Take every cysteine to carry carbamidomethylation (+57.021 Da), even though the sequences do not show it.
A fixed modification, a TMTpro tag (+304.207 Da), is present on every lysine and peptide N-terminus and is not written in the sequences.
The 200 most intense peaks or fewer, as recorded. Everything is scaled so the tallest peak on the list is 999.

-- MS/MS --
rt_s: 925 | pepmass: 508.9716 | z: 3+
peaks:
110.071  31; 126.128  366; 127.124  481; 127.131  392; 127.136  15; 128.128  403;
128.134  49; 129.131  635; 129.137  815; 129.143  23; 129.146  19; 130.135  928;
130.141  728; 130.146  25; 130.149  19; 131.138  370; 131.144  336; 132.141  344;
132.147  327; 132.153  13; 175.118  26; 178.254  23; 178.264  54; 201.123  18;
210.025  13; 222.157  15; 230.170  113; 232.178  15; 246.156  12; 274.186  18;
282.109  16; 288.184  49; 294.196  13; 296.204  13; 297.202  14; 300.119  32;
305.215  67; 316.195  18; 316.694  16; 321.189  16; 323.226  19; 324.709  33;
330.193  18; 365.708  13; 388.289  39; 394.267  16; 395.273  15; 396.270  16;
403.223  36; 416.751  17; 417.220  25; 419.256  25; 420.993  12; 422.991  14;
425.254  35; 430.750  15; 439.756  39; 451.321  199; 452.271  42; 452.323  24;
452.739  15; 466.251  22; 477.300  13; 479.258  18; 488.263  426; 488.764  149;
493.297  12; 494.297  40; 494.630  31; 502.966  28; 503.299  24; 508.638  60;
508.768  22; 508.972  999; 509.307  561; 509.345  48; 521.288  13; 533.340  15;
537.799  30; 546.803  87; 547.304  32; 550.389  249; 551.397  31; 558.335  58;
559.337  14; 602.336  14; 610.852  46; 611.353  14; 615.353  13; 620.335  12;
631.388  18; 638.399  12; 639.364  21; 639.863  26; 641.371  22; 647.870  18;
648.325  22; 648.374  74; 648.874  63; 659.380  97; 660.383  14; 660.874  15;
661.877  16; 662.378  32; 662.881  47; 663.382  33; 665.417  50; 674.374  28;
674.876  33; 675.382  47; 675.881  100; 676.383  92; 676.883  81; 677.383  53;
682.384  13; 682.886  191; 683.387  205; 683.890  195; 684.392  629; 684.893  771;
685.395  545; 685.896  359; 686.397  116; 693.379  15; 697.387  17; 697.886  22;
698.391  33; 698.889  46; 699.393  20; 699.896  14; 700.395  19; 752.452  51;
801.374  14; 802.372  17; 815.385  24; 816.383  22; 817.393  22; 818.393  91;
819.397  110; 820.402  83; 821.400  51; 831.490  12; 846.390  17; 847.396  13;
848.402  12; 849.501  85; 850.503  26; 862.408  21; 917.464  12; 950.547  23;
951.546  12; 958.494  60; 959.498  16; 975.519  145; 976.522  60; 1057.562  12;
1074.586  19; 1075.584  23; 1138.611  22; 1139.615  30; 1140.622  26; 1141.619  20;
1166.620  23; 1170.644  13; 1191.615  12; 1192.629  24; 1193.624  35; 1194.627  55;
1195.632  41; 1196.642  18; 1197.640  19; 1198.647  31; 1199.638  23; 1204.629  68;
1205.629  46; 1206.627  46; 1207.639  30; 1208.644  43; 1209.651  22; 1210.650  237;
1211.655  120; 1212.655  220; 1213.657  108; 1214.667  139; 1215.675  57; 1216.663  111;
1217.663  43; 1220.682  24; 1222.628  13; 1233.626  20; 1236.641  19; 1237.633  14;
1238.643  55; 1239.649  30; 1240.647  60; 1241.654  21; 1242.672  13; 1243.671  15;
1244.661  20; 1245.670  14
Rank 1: NRTPSDVK (secure)
Mods: only the fixed ones
Formula: C53[13C]14H115N15[15N]4O20
Monoisotopic mass: 1523.8917 Da
Matched intensity: 56%
Bond coverage: 7 of 7
Neutral mass: 1523.893 Da
Order not fixed by the main ion series: none
Peak identities: 451.321 [y1], 550.389 [y2], 665.417 [y3], 752.452 [y4], 849.501 [y5], 425.254 [y5++], 950.547 [y6], 419.256 [b1], 288.184 [b2++], 430.750 [b5++], 975.519 [b6], 488.263 [b6++], 1074.586 [b7], 537.799 [b7++], 831.490 [y5-H2O], 558.335 [b2-NH3], 659.380 [b3-NH3], 330.193 [b3-NH3++], 958.494 [b6-NH3], 479.258 [b6-H2O++], 1057.562 [b7-NH3], 502.966 [p-H2O+++], 508.972 [p+++], 282.109 [int(PSD-H2O)], 300.119 [int(PSD)], 305.215 [cleaved tag], 126.128 [reporter ion], 127.124 [reporter ion], 127.131 [reporter ion], 127.136 [reporter ion], 128.128 [reporter ion], 128.134 [reporter ion], 129.131 [reporter ion], 129.137 [reporter ion], 129.143 [reporter ion], 129.146 [reporter ion], 130.135 [reporter ion], 130.141 [reporter ion], 130.146 [reporter ion], 131.138 [reporter ion], 131.144 [reporter ion], 132.141 [reporter ion], 132.147 [reporter ion], 132.153 [reporter ion], 452.323 [y1 iso1], 488.764 [b6++ iso1], 503.299 [p-H2O+++ iso1], 509.307 [p+++ iso1], 551.397 [y2 iso1], 559.337 [b2-NH3 iso1], 660.383 [b3-NH3 iso1], 850.503 [y5 iso1], 951.546 [y6 iso1], 959.498 [b6-NH3 iso1], 976.522 [b6 iso1], 1075.584 [b7 iso1]

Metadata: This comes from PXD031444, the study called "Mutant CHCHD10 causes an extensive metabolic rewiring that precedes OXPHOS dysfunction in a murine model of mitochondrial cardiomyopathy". organism=Mus musculus. Sample conditions: material: heart. Digested with trypsin. MS instrument: Orbitrap Fusion Lumos | fragmentation: HCD.